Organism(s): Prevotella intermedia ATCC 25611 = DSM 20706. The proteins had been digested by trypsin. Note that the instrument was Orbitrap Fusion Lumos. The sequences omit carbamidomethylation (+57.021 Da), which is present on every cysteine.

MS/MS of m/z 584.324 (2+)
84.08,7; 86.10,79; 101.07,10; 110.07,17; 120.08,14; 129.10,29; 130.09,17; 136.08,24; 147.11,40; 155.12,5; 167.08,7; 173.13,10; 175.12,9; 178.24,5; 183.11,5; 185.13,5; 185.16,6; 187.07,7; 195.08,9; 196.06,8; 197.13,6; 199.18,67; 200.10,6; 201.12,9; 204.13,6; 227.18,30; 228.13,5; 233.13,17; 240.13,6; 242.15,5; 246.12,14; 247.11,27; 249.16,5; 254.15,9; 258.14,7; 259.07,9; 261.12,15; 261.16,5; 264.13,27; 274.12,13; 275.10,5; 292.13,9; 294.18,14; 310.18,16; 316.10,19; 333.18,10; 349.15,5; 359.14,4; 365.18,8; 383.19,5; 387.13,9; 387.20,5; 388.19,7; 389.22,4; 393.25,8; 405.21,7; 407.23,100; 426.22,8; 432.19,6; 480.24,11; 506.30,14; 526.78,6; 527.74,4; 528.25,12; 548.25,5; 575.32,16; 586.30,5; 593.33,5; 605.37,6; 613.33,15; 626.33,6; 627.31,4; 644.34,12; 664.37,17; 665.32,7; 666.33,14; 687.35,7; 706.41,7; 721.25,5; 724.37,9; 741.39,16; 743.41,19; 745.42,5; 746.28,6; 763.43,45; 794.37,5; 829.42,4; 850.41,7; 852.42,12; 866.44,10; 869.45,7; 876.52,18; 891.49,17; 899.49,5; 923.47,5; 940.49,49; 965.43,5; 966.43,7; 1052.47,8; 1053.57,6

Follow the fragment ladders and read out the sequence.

The 2+ precursor ion, m/z 584.324, has neutral mass 1166.633 Da.

y fragments, read from the C-terminus, starting with one water and one proton (19.018):
y1 147.11: +128.09 = K
y2 310.18: +163.07 = Y
y3 407.23: +97.05 = P
y4 506.30: +99.07 = V
y5 605.37: +99.07 = V
y6 706.41: +101.04 = T
y7 763.43: +57.02 = G
y8 876.52: +113.09 = L/I
Spacing between the final y ion and MH+: 291.12 = maybe Q + Y; order not shown

The b series is read from the N-terminus and starts from a proton (1.007):
b2 292.13: +291.12 = maybe Q + Y; order not shown
b3 405.21: +113.08 = L/I

These steps get as far as (291.12 Da)LGTVVPYK, leaving the gaps open. L is written for L/I.

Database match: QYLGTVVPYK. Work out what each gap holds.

Gap 291.12 -> QY (291.122)
Total: 1166.634 Da calculated, 1166.633 Da from the precursor.

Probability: 99%
Fragment assignments: {"Imm-K-17": 84.08, "Imm-L/I": 86.10, "a1": 101.07, "y1-18": 129.10, "y1-17": 130.09, "Imm-Y": 136.08, "y1": 147.11, "internal GTV-18": 240.13, "internal GTV": 258.14, "a2": 264.13, "b2-18": 274.12, "b2-17": 275.10, "b2": 292.13, "y2": 310.18, "b3-18": 387.20, "b3-17": 388.19, "y3-18": 389.22, "b3": 405.21, "y3": 407.23, "y4": 506.30, "p-18^2": 575.32, "y5": 605.37, "b6-18": 644.34, "y6": 706.41, "b7-18": 743.41, "y7-18": 745.42, "y7": 763.43, "y8": 876.52}
Likely also present: LLAQQGYVFK, 2+, precursor 583.83. Ions: b2 227.18, y2 294.18, y3 393.25, y5 613.33, y6 741.39, y7 869.45, y8 940.49, y9 1053.57